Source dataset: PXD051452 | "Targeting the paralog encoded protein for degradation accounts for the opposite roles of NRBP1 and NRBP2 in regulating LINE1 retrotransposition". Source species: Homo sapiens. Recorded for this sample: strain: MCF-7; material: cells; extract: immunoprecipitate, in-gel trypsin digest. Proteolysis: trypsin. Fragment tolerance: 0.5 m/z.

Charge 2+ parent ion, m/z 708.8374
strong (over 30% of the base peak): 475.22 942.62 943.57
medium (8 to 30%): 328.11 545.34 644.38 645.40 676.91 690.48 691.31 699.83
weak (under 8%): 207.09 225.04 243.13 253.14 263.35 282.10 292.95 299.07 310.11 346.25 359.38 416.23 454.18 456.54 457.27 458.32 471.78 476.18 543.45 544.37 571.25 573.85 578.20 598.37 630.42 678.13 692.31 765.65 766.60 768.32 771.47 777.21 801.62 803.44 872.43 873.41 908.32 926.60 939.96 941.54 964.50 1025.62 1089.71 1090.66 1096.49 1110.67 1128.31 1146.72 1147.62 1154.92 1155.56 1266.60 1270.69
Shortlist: {"[Acetyl]-DLGM[Oxidation]PDGEAALAAK": "80%", "something else": "20%"}
Marked peaks:
mz,ion
942.62,y10
943.57,y10 M+1
475.22,b4
328.11,b3
545.34,y11++
699.83,precursor-H2O++
457.27,b4-H2O
253.14,b2-H2O
310.11,b3-H2O
573.85,y12++
630.42,y13++
471.78,y10++
1146.72,y12
476.18,b4 M+1
458.32,b4-H2O M+1